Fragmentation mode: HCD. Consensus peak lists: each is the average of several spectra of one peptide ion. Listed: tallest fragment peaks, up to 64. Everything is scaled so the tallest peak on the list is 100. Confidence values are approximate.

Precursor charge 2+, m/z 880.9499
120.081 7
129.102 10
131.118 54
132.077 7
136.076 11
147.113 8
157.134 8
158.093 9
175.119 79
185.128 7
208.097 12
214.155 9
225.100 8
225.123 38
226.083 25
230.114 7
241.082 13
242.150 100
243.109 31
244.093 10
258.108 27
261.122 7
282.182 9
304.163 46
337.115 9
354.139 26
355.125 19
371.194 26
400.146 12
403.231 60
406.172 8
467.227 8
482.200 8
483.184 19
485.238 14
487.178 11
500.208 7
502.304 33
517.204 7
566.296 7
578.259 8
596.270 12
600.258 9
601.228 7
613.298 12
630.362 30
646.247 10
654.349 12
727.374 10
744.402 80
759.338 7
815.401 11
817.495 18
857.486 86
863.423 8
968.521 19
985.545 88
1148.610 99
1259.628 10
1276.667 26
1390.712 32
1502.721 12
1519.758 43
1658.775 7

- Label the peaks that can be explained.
  175.12 → y1
304.16 → y2
403.23 → y3
502.30 → y4
630.36 → y5
744.40 → y6
857.49 → y7
985.55 → y8
1148.61 → y9
1276.67 → y10
1390.71 → y11
1519.76 → y12
242.15 → b2
371.19 → b3
485.24 → b4
613.30 → b5
158.09 → y1-NH3
727.37 → y6-NH3
968.52 → y8-NH3
566.30 → y9-NH3 2+
1502.72 → y12-NH3
815.40 → y13-H2O 2+
225.12 → b2-NH3
467.23 → b4-H2O
596.27 → b5-NH3
759.34 → b6-NH3
214.16 → a2
226.08 → int EN-H2O
230.11 → int QE-CO
243.11 → int NQ
244.09 → int EN
258.11 → int QE
406.17 → int NQY
500.21 → int QENQ
136.08 → immonium Y

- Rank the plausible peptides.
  {"IQENQYQLNQVVER": "secure, 99%"}

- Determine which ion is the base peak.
  Ion b2 is the peak at m/z 242.150: the first 2 residues (IQ), charge 1+.

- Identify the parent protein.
  Cell division coordinator CpoB (cpoB, P45955), residues 77 to 90.

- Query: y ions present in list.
  y1, y2, y3, y4, y5, y6, y7, y8, y9, y10, y11 and y12.